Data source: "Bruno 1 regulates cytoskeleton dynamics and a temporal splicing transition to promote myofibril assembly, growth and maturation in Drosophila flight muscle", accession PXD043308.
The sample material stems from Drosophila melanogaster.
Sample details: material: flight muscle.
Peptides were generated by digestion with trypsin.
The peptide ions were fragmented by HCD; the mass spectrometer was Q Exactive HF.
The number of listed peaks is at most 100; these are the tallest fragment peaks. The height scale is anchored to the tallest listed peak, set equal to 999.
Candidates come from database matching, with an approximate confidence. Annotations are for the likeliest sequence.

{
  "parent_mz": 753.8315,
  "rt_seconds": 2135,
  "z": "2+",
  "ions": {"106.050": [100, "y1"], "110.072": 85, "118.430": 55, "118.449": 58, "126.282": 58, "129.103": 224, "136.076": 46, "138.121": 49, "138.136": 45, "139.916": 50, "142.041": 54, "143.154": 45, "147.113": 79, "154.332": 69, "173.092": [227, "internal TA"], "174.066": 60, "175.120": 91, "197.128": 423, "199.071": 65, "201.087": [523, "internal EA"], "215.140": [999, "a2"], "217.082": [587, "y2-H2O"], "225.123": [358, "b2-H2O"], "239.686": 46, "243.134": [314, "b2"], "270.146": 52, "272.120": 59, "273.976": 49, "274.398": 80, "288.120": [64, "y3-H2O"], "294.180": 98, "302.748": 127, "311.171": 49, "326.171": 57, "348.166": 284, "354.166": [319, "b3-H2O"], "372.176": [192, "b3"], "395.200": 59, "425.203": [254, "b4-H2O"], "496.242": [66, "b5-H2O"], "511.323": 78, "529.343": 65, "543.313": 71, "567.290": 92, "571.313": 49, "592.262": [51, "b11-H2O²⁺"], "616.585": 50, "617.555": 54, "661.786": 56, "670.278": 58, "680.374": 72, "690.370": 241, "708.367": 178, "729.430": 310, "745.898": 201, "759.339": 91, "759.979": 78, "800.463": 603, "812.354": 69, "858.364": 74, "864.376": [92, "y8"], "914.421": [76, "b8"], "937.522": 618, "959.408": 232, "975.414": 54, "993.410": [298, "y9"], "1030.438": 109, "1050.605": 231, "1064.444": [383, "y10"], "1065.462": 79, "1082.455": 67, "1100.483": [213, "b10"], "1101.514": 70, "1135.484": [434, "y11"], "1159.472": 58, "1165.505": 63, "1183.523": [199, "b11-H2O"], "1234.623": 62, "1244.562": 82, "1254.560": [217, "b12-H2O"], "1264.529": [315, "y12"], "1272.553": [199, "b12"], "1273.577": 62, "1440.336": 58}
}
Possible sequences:
* ELEAAEDRADTAES	almost certain, 99%
Chemical formula: C59H95N17O29
Intensity explained: 49%
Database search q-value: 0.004
Source protein: Paramyosin, long form (Prm, P35415)
Organism: Drosophila melanogaster
Neutral mass: 1505.648 Da
Residues whose order the peaks leave open: E1-L2, D7-R8, A9-D10, T11-A12